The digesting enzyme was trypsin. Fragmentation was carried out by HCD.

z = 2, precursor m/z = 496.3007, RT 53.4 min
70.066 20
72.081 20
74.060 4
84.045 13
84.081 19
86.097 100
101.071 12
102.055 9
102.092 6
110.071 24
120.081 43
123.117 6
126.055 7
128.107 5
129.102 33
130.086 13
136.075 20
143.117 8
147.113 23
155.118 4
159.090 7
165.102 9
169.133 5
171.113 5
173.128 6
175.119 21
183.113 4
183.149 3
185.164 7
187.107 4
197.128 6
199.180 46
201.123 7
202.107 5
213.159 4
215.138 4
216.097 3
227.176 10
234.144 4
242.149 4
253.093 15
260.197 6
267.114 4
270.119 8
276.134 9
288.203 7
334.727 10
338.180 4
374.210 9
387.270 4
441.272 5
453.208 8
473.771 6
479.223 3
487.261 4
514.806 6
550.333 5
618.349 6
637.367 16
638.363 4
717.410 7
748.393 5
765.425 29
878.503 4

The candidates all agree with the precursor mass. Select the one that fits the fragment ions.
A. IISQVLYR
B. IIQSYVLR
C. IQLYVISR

B

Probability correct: 99%
Fragment annotation: 72.081 (immonium V); 84.045 (immonium Q-NH3); 86.097 (immonium L/I); 101.071 (immonium Q); 136.075 (immonium Y); 175.119 (y1); 199.180 (a2); 227.176 (b2); 288.203 (y2); 374.210 (y6-H2O 2+); 387.270 (y3); 550.333 (y4); 637.367 (y5); 748.393 (y6-NH3); 765.425 (y6); 878.503 (y7)